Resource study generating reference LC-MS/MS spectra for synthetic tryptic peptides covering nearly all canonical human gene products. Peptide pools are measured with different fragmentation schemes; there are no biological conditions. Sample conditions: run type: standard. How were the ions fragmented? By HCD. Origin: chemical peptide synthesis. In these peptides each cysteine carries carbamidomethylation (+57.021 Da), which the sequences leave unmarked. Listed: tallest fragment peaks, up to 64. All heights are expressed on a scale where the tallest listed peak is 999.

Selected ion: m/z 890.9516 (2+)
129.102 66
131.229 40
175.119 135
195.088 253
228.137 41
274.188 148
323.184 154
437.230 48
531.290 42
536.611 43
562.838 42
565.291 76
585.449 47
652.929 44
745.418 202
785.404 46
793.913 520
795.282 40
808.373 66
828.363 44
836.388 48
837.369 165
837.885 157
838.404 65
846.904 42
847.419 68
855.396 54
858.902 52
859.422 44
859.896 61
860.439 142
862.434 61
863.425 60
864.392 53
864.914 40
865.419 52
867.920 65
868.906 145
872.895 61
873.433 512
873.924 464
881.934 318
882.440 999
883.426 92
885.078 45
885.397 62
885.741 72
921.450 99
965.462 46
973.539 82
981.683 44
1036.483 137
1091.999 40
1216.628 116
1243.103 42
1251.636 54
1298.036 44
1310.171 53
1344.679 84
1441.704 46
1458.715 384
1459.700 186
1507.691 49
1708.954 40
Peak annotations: y1 (175.119), y2 (274.188), y4 (531.290), y6 (745.418), y7 (860.439), y8 (973.539), y10 (1216.628), y11 (1344.679), y12 (1458.715), y13++ (793.913), y14++ (862.434), b2 (195.088), b3 (323.184), b4 (437.230), b5 (565.291), b7 (808.373), b8 (921.450), b9 (1036.483), b13 (1507.691), y12-NH3 (1441.704), y13-NH3++ (785.404), p-H2O++ (881.934), p-NH3++ (882.440)
Candidate: GHKNQNEIDTLQEVR, probability 99%
PTMs: none; Formula: C73H121N25O27; Calculated monoisotopic mass: 1779.8864 Da; Mass error: +1.3 ppm; Precursor neutral mass: 1779.889 Da; Order not fixed by the main ion series: N6-E7, T10-L11, Q12-E13